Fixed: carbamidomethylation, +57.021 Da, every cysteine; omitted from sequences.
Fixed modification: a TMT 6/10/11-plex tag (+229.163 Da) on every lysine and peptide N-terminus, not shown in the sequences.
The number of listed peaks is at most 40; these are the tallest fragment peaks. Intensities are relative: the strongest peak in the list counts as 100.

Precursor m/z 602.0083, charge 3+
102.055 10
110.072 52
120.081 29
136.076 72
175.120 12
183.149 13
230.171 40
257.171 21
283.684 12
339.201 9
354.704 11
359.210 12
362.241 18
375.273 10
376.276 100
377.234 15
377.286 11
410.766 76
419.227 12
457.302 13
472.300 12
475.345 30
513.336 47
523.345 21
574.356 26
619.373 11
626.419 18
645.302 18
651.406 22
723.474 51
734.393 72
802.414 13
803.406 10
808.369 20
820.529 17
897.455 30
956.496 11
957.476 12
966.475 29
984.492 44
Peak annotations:
- y1, 376.276
- y2, 513.336
- y2^2+, 257.171
- y3, 626.419
- y4, 723.474
- y4^2+, 362.241
- y5, 820.529
- y5^2+, 410.766
- b1, 359.210
- b2, 472.300
- b3, 619.373
- b4, 734.393
- b5, 897.455
- b6, 984.492
- b6-H2O, 966.475
- a6, 956.496
- imm. E, 102.055
- imm. H, 110.072
- imm. F, 120.081
- imm. Y, 136.076
- intact tag, 230.171
Suggested sequence: ELFDYSPPLHK
Conf.: very high
Alternatives: nothing close
Theoretical neutral mass: 1802.9973 Da
Error: +3.2 ppm
Share of listed intensity explained: 73%
Precursor neutral mass: 1803.003 Da
Residues the ladder does not order: none

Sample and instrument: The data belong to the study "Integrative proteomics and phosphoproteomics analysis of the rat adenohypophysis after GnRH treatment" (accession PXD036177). Material from Rattus norvegicus was analysed. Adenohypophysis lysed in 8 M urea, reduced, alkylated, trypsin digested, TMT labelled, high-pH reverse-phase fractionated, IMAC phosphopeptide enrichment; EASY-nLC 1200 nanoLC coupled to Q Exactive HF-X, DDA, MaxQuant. Digested with trypsin. MS/MS fragmentation: HCD.